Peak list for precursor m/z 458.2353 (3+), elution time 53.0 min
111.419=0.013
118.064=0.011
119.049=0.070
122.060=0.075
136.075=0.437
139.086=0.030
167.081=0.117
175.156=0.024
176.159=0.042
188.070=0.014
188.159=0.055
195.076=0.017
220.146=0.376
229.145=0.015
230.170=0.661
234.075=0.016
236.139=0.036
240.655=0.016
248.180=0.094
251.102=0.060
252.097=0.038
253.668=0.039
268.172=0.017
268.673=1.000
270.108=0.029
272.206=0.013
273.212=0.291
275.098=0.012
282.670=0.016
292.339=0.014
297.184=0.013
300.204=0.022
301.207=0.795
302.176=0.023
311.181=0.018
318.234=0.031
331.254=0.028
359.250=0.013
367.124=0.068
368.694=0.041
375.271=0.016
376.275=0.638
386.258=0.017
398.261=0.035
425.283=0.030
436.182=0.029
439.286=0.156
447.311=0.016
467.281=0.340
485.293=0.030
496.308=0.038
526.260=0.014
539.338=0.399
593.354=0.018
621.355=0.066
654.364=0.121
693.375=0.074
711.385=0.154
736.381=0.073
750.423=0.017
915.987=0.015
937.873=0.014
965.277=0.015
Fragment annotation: 376.275 -> y1, 539.338 -> y2, 654.364 -> y3, 711.385 -> y4, 301.207 -> b1, 398.261 -> b2, 359.250 -> y1-NH3, 693.375 -> y4-H2O, 467.281 -> b3-H3PO4, 621.355 -> b5-H3PO4, 736.381 -> b6-H3PO4, 273.212 -> a1, 270.108 -> internal-PGD, 136.075 -> Y immonium, 230.170 -> tag ion
First choice: [TMT6plex]-APS[Phospho]PGDYK[TMT6plex] (firm)
Modified residues: a TMT 6/10/11-plex tag on the N-terminus, phosphorylation on S3 and a TMT 6/10/11-plex tag on K8
Chemical formula: C53[13C]8H96N11[15N]2O20P
Monoisotopic mass: 1371.6841 Da
Precursor error: -0.0 ppm
Matched intensity: 59%
Bonds covered: 6 of 7
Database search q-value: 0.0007
Taxon: Homo sapiens

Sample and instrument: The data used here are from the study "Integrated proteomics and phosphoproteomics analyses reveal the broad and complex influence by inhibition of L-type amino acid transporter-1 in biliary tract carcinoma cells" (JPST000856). Material from Homo sapiens was analysed. The sample: strain: KKU-213; material: biliary tract cancer cells; extract: IMAC phosphopeptide enrichment. Digested with trypsin. The mass spectrometer was Q Exactive.